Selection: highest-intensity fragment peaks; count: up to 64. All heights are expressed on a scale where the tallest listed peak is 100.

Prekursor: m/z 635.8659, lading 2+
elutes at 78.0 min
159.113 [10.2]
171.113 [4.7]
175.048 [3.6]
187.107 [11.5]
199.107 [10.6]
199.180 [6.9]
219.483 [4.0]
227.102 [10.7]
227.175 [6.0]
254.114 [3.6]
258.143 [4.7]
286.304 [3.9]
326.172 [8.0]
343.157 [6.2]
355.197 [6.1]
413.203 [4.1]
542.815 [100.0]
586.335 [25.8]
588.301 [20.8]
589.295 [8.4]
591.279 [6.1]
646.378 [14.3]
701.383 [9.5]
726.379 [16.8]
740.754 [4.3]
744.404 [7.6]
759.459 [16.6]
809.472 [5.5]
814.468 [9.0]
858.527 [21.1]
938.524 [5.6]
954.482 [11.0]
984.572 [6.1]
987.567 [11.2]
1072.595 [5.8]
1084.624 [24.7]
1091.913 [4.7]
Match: VSPEVLKELEK
Posterior probability: 99%
Chemical formula: C57H99N13O19; Calculated monoisotopic mass: 1269.7180 Da; Precursor mass error: -0.6 ppm; Explained intensity: 62%; Cleavages seen: 6 of 10; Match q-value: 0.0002; Protein's organism: Aquifex aeolicus; Precursor neutral mass: 1269.717 Da
Annotated peaks:
mz,ion
159.11,a2
187.11,b2
199.11,PE-CO internal
227.10,PE internal
258.14,y2-H2O
326.17,PEV internal
413.20,b4
542.82,y9(2+)
586.34,y10(2+)
646.38,y5
759.46,y6
858.53,y7
987.57,y8
1084.62,y9

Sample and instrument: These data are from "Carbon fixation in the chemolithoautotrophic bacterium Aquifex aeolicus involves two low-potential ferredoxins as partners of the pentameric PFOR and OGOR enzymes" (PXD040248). The analysed material came from Aquifex aeolicus. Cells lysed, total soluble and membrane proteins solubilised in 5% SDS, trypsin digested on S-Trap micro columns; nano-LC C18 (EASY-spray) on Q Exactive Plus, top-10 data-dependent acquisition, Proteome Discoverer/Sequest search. Experimental condition: strain: VF5; material: cells; medium: SME mineral medium with H2/CO2 and thiosulfate; time: late exponential phase; extract: soluble fraction. Digestion enzyme: trypsin. MS/MS fragmentation: HCD.